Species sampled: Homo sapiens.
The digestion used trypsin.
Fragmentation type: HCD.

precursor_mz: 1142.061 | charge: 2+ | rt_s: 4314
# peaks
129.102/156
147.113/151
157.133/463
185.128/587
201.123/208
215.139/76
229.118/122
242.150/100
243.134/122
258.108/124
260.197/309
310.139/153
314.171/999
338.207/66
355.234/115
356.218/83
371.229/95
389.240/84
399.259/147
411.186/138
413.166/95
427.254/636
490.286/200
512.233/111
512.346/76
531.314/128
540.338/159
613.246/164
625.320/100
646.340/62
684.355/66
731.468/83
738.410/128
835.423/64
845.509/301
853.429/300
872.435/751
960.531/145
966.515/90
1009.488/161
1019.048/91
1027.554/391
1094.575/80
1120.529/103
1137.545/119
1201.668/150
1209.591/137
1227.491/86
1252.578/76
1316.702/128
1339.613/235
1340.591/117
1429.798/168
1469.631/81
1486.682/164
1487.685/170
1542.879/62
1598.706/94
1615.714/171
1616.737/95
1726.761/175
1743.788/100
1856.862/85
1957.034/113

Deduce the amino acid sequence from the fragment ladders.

The precursor appears at m/z 1142.061 with charge 2+; its neutral mass is 2282.107 Da.

y series read C-terminus first; origin at water plus a proton (19.018):
y1 147.113: +128.095 = K
y2 260.197: +113.084 = L/I
y3 389.240: +129.043 = E
y5 531.314: +142.074 = a gap consistent with A + A
y6 646.340: +115.026 = a gap consistent with D
y8 872.435: +226.095 = a gap that could be E + P
y9 1009.488: +137.053 = H
y10 1137.545: +128.057 = Q
y11 1252.578: +115.033 = D
y12 1339.613: +87.035 = S
y13 1486.682: +147.069 = F
y14 1615.714: +129.032 = E
y15 1743.788: +128.074 = Q
y16 1856.862: +113.074 = L/I
From the last y ion up to MH+: 426.25 = a gap that this step does not resolve

Series: b; read from: N-terminus; start: a proton (1.007):
b2 185.128: +184.121 = a gap that could be A + L/I
b3 314.171: +129.043 = E
b4 427.254: +113.083 = L/I
b5 540.338: +113.084 = L/I

Partial sequence: [184.121]ELLQEFSDQH[226.095][115.026][142.074]ELK. Any L could be I.

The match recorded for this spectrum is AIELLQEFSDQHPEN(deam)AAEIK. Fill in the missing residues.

184.121: AI, 184.121 by calculation
226.095: PE, 226.095 by calculation
115.026: N(deam), 115.027 by calculation
142.074: AA, 142.074 by calculation
Whole peptide: calculated 2282.107 Da, measured 2282.107.

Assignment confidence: secure, 99%
Identified fragments: 129.102 y1-H2O, 147.113 y1, 157.133 a2, 185.128 b2, 215.139 internal IE-CO, 242.150 internal LQ, 243.134 internal IE, 258.108 internal QE, 260.197 y2, 314.171 b3, 338.207 internal IEL-H2O, 355.234 internal LLQ, 356.218 internal IEL, 371.229 y3-H2O, 389.240 y3, 399.259 a4, 413.166 internal PEN(deam)A, 427.254 b4, 512.346 a5, 531.314 y5, 540.338 b5, 613.246 internal PEN(deam)AAE, 646.340 y6, 872.435 y8, 1009.488 y9, 1120.529 y10-NH3, 1137.545 y10, 1252.578 y11, 1339.613 y12, 1486.682 y13, 1487.685 y13 isotope, 1598.706 y14-NH3, 1615.714 y14, 1726.761 y15-NH3, 1743.788 y15, 1856.862 y16